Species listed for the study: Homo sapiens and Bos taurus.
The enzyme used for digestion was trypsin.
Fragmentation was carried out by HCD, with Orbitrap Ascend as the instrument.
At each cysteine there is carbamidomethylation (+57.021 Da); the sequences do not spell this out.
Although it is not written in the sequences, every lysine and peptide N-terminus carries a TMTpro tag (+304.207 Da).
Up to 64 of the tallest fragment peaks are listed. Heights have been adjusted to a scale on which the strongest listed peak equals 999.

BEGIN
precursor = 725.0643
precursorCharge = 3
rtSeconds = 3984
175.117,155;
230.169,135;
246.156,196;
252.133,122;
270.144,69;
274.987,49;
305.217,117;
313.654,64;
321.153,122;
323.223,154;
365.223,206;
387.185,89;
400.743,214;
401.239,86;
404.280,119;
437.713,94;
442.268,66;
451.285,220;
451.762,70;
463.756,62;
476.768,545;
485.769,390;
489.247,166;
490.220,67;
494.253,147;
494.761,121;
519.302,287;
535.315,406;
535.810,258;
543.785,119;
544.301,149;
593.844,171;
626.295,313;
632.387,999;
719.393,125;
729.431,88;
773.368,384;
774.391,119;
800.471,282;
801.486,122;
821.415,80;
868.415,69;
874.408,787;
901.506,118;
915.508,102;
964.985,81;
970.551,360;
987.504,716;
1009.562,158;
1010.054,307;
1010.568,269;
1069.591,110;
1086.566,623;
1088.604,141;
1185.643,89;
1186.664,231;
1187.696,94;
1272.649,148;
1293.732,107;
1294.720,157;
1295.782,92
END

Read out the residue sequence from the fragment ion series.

Precursor m/z 725.0643 at 3+ works out to 2172.171 Da neutral mass.

The y ladder begins at 19.018 (water plus a proton) and is read from the C-terminus:
y1 175.117: +156.099 = R
y2 246.156: +71.039 = A
y4 489.247: +243.091 = a gap that may be D + Q, or E + N, or G + W (this step gives no order)
y5 626.295: +137.048 = H
y6 773.368: +147.073 = F
y7 874.408: +101.040 = T
y8 987.504: +113.096 = L/I
y9 1086.566: +99.062 = V
y10 1185.643: +99.077 = V
Subtract the last y ion from the whole peptide (MH+): 987.54 = residues left unassigned

The b series goes from the N-terminus, and its starting value is a proton (1.007):
b1 404.280: +403.273 = V with the terminal +304.21
b2 519.302: +115.022 = D
b3 632.387: +113.085 = L/I
b4 729.431: +97.044 = P
b5 800.471: +71.040 = A

From b 800.471, y 1185.643 and the neutral mass: 188.07 = a gap that may be G + M, or S + T (this step gives no order)

Partial sequence: VDLPA[188.07]VVLTFH[243.091]AR. L is written for L/I.

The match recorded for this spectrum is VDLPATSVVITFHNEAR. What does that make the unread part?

TS weighs 188.080, for the gap of 188.07.
NE weighs 243.086, for the gap of 243.091.
The whole peptide comes to 2172.186 Da, against 2172.171 measured.

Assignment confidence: very strong, 99%
Explained peaks:
175.117  y(1) +R
246.156  y(2) +A
489.247  y(4) +NE
626.295  y(5) +H
313.654  y(5)^2
773.368  y(6) +F
387.185  y(6)^2
874.408  y(7) +T
437.713  y(7)^2
987.504  y(8) +I
494.253  y(8)^2
1086.566  y(9) +V
543.785  y(9)^2
1185.643  y(10) +V
1272.649  y(11) +S
404.280  b(1) +V
519.302  b(2) +D
632.387  b(3) +L
729.431  b(4) +P
800.471  b(5) +A
970.551  b(7)-H2O
719.393  prec-NH3^3
252.133  int(PAT-H2O)
270.144  int(PAT)